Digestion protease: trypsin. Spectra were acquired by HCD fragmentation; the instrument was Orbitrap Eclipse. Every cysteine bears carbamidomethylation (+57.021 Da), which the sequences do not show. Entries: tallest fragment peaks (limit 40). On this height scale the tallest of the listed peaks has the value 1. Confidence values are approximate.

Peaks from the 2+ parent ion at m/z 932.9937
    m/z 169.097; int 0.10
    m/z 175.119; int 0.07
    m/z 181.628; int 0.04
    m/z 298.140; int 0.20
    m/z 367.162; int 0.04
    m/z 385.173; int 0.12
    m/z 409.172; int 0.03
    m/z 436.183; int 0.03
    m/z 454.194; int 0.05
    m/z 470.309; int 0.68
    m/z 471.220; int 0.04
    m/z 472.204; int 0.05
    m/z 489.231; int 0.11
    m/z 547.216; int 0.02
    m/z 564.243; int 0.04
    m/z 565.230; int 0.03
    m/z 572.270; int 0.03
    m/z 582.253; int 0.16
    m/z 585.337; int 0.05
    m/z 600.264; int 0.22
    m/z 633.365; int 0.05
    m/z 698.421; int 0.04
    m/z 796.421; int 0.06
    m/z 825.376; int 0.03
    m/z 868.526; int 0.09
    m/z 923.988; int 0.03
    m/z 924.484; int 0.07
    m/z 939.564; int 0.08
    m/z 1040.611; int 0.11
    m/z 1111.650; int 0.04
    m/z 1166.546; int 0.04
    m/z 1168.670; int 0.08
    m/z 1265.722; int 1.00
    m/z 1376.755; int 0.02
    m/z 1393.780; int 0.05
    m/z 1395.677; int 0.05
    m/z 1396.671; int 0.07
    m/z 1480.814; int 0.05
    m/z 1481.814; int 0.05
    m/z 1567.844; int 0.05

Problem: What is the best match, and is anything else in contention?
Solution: PAESSQPGATAGLLDPVVR (almost certain, 99%)

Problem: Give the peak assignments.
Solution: 169.097 = b2, 175.119 = y1, 298.140 = b3, 367.162 = b4-H2O, 385.173 = b4, 454.194 = b5-H2O, 470.309 = y4, 472.204 = b5, 572.270 = a6, 582.253 = b6-H2O, 585.337 = y5, 600.264 = b6, 633.365 = y13^2+, 698.421 = y6, 825.376 = b9, 868.526 = y8, 923.988 = parent-H2O^2+, 924.484 = parent-NH3^2+, 939.564 = y9, 1040.611 = y10, 1111.650 = y11, 1168.670 = y12, 1265.722 = y13, 1376.755 = y14-NH3, 1393.780 = y14, 1395.677 = b15, 1396.671 = b15 13C, 1480.814 = y15, 1481.814 = y15 13C, 1567.844 = y16

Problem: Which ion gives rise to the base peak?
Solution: The identity of the m/z 1265.722 peak is y13: the last 13 residues (PGATAGLLDPVVR), charge 1+.